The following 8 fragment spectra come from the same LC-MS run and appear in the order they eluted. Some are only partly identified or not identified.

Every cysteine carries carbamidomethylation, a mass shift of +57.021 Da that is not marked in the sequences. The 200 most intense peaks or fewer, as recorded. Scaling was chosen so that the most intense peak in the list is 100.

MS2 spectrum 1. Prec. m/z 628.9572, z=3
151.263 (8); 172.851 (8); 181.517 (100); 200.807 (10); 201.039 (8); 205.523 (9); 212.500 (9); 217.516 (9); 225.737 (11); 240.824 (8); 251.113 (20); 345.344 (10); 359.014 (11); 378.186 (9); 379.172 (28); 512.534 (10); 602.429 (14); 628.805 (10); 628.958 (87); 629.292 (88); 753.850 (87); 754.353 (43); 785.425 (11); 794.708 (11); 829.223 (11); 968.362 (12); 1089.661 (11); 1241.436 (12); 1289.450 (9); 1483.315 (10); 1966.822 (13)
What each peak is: [(753.85, "y_14^2"), (251.11, "b_2"), (379.17, "b_3"), (628.96, "p^3"), (629.29, "p^3 M+1"), (754.35, "y_14^2 M+1")]
Proposed peptide: [Acetyl]-AHQPPDQDSLHGENAAR
P(correct): 60%
Alternative assignments: none

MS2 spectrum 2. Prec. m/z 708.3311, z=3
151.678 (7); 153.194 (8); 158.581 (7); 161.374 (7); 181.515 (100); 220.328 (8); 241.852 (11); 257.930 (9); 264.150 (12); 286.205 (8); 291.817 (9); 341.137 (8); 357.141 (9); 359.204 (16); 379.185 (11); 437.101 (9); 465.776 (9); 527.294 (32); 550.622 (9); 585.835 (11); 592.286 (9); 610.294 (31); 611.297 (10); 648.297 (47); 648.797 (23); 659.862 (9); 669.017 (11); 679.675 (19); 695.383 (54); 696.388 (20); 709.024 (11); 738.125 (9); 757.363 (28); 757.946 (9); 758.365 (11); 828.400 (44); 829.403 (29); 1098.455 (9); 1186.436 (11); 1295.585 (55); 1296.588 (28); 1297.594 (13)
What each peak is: [(359.20, "y_3"), (527.29, "y_5"), (264.15, "y_5^2"), (695.38, "y_7"), (1295.59, "y_13"), (648.30, "y_13^2"), (610.29, "b_6"), (757.36, "b_7"), (379.19, "b_7^2"), (828.40, "b_8"), (592.29, "b_6-18"), (357.14, "internal-PSGD"), (611.30, "b_6 M+1"), (648.80, "y_13^2 M+1"), (696.39, "y_7 M+1"), (758.37, "b_7 M+1"), (829.40, "b_8 M+1"), (1296.59, "y_13 M+1"), (1297.59, "y_13 M+2")]
Proposed peptide: HVASTNFAPSGDDEPAPAPSR
P(correct): 90%
Alternative assignments: none
Precursor mass error: -0.0 ppm; Cleavages seen: 6 of 20; Protein's organism: Chlamydomonas reinhardtii; Order taken from the database: H1-N6, P9-E14, P15-A16, P17-A18, P19-R21

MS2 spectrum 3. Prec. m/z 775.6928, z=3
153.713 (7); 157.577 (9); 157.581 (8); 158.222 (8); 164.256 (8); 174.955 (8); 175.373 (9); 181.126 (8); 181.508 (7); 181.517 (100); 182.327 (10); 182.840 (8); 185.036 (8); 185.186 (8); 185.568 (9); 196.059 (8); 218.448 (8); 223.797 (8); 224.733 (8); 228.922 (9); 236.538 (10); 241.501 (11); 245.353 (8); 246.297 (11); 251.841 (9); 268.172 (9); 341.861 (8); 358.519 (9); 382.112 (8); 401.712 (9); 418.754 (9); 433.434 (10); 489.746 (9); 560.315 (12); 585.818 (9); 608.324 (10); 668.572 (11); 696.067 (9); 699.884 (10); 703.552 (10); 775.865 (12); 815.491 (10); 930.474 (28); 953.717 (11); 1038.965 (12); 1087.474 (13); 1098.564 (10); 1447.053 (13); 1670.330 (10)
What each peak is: [(560.32, "y_6"), (930.47, "y_12"), (1098.56, "y_14")]
Proposed peptide: VHCDLDTSGGAGGPAGGGAGAGGLTGR
P(correct): 60%
Alternative assignments: none

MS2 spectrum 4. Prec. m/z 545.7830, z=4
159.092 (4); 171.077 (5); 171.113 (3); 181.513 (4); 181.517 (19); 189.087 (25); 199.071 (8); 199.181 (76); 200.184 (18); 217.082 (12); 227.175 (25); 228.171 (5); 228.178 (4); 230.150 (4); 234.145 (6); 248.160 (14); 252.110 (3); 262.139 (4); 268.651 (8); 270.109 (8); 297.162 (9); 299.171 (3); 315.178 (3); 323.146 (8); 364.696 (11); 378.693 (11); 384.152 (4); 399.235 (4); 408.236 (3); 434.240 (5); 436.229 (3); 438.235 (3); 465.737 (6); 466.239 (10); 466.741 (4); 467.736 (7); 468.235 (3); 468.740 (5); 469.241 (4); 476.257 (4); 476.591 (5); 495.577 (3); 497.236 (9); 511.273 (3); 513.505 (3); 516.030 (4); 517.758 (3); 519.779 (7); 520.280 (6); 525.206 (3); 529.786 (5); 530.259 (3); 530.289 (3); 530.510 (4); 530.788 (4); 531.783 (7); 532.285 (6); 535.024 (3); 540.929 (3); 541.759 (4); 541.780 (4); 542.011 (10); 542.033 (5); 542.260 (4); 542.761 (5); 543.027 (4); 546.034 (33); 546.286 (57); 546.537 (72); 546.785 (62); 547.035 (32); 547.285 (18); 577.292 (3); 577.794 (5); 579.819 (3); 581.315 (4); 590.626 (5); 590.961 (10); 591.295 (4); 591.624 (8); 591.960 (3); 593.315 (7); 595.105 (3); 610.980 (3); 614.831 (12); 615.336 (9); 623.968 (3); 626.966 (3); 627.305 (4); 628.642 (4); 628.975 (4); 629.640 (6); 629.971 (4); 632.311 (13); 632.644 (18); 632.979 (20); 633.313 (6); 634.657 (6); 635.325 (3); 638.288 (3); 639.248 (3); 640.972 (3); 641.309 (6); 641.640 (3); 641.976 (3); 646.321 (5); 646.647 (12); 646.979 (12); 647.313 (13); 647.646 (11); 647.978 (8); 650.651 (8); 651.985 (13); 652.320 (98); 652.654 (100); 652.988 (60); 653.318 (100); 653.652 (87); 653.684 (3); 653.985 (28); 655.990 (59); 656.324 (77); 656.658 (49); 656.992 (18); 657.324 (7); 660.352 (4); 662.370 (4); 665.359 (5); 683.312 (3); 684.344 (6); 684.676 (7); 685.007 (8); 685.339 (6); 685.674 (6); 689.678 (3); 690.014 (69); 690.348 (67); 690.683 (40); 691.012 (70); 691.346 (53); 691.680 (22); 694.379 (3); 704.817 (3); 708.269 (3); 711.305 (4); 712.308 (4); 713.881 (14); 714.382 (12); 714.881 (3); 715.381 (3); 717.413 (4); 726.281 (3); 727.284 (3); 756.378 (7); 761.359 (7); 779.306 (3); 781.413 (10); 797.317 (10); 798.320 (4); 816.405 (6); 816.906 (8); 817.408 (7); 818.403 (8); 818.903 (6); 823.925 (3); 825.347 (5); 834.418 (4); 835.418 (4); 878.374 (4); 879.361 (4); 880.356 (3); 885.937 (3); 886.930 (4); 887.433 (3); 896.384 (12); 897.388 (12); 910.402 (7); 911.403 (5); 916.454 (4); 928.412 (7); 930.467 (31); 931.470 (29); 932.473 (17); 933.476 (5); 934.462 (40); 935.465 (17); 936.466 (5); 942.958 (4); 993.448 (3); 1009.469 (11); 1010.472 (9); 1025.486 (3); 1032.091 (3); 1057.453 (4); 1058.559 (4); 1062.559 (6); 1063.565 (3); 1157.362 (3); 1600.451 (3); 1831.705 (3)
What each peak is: [(248.16, "y_2"), (434.24, "y_3"), (930.47, "y_8"), (465.74, "y_8^2"), (1058.56, "y_9"), (529.79, "y_9^2"), (816.41, "y_15^2"), (651.99, "y_18^3"), (689.68, "y_19^3"), (227.18, "b_2"), (230.15, "y_2-18"), (199.18, "a_2"), (159.09, "imm. W"), (200.18, "a_2 M+1"), (228.18, "b_2 M+1"), (530.29, "y_9^2 M+1"), (530.79, "y_9^2 M+2"), (816.91, "y_15^2 M+1"), (817.41, "y_15^2 M+2"), (931.47, "y_8 M+1"), (932.47, "y_8 M+2"), (933.48, "y_8 M+3")]
Proposed peptide: ILANHSDNSAVKPGDNIWTK
P(correct): 90%
Alternative assignments: none
Precursor mass error: +0.3 ppm; Cleavages seen: 7 of 19; Protein's organism: Chlamydomonas reinhardtii; Order taken from the database: A3-H5, S6-V11, P13-I17, T19-K20

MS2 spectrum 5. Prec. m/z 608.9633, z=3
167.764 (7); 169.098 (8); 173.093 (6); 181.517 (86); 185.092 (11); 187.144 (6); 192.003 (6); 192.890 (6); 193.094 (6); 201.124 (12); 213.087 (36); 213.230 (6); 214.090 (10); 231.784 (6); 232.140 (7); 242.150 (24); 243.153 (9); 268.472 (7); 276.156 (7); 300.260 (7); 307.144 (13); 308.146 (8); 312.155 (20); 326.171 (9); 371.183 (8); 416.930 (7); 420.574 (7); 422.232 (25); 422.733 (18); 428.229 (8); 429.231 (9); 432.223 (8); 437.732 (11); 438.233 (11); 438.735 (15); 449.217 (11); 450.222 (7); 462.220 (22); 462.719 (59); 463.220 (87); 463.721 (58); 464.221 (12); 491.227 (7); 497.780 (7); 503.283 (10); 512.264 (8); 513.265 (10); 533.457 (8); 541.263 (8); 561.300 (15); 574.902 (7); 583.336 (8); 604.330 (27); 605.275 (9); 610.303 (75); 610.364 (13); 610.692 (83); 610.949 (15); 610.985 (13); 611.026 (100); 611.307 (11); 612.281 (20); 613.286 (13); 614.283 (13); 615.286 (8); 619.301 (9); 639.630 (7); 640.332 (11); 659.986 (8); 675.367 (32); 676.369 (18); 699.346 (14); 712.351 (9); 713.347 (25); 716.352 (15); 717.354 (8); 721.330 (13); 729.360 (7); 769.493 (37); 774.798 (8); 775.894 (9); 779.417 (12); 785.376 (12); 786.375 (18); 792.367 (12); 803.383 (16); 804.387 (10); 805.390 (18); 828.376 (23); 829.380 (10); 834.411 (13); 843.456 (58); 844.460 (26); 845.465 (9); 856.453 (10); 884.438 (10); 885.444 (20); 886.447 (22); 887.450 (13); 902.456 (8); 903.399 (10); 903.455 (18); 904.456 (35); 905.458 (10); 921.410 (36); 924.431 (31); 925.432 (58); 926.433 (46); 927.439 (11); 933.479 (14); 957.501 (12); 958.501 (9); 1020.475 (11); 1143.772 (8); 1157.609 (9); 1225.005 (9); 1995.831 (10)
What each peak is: [(307.14, "y_2"), (449.22, "y_4"), (612.28, "y_5"), (462.22, "y_8^2"), (884.44, "y_16^2"), (512.26, "b_5"), (716.35, "b_7"), (803.38, "b_8"), (902.46, "b_9"), (785.38, "b_8-18"), (450.22, "y_4 M+1"), (613.29, "y_5 M+1"), (717.35, "b_7 M+1"), (804.39, "b_8 M+1")]
Proposed peptide: GFGHIGFSVPDVYAACK
P(correct): 90%
Alternative assignments: none
Precursor mass error: +0.9 ppm; Cleavages seen: 8 of 16; Protein's organism: Chlamydomonas reinhardtii; Order taken from the database: F2-I5, G6-F7, P10-V12, C16-K17
Likely co-fragmented peptide: IQWIETVNPAATGAVEK (3+, m/z 609.66): b_2 242.15, y_2 276.16, b_3 428.23, y_5 503.28, y_6 604.33, y_7 675.37, y_9 843.46, y_10 957.50

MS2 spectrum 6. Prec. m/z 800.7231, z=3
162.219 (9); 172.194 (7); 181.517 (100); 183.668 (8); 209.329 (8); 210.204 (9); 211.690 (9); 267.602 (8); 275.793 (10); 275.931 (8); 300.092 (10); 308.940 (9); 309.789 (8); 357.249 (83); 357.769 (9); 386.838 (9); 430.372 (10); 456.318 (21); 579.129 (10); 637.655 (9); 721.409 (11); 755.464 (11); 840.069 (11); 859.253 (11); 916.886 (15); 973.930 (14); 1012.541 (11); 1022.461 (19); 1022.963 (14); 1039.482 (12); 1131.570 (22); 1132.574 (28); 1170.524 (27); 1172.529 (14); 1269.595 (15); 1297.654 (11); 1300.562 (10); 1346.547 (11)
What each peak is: [(357.25, "y_3"), (456.32, "y_4"), (755.46, "y_7"), (1131.57, "y_10"), (1039.48, "b_10"), (1170.52, "b_11"), (1269.60, "b_12"), (1022.46, "b_19^2"), (1022.96, "b_19^2 M+1"), (1132.57, "y_10 M+1")]
Proposed peptide: FEGPHAEITGMVSCEGELVPLK
P(correct): 90%
Alternative assignments: none
Precursor mass error: -1.1 ppm; Cleavages seen: 6 of 21; Protein's organism: Chlamydomonas reinhardtii; Order taken from the database: F1-G10, S13-E15, G16-L18, P20-K22

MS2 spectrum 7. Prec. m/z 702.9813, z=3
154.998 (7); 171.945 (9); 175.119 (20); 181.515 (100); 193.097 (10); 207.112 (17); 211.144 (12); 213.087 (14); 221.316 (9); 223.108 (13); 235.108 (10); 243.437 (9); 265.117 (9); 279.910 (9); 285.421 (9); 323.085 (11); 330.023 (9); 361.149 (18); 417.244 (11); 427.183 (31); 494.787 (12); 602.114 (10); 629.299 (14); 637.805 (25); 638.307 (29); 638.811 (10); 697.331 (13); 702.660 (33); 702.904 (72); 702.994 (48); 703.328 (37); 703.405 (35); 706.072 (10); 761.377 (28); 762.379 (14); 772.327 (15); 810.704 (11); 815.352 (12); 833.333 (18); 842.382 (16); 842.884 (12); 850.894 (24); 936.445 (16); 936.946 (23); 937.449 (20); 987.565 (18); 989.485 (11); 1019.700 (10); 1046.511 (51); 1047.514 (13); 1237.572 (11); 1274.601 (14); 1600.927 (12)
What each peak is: [(175.12, "y_1"), (417.24, "y_3"), (761.38, "y_6"), (989.49, "y_8"), (1046.51, "y_9"), (1274.60, "y_11"), (637.81, "y_11^2"), (850.89, "y_15^2"), (833.33, "b_8"), (842.38, "y_15-17^2"), (427.18, "internal-PDVD"), (638.31, "y_11^2 M+1"), (638.81, "y_11^2 M+2"), (762.38, "y_6 M+1"), (842.88, "y_15-17^2 M+1"), (1047.51, "y_9 M+1")]
Proposed peptide: EGGYPDVDPMGDLNTELER
P(correct): 90%
Alternative assignments: none
Precursor mass error: +0.4 ppm; Cleavages seen: 7 of 18; Protein's organism: Chlamydomonas reinhardtii; Order taken from the database: E1-Y4, P5-D8, P9-M10, D12-L13, N14-E16, L17-E18

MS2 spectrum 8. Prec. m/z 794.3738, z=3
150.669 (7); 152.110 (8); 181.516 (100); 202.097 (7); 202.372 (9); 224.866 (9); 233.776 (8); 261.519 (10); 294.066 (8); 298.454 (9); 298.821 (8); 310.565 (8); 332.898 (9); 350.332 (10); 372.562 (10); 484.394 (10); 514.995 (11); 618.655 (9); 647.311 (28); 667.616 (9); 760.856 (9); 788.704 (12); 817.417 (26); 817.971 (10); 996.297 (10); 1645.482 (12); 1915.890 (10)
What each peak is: [(647.31, "y_6"), (817.42, "y_8"), (760.86, "y_14^2"), (788.70, "p-17^3")]
Proposed peptide: APYEWTLESVEQMGLGATENR
P(correct): 60%
Alternative assignments: none

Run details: The sample is from Chlamydomonas reinhardtii. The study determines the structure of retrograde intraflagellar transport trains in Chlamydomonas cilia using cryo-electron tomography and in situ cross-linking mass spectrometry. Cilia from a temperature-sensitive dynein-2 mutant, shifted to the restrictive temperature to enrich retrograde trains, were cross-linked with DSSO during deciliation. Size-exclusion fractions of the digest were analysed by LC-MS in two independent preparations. enzyme=trypsin. The data come from Orbitrap Eclipse.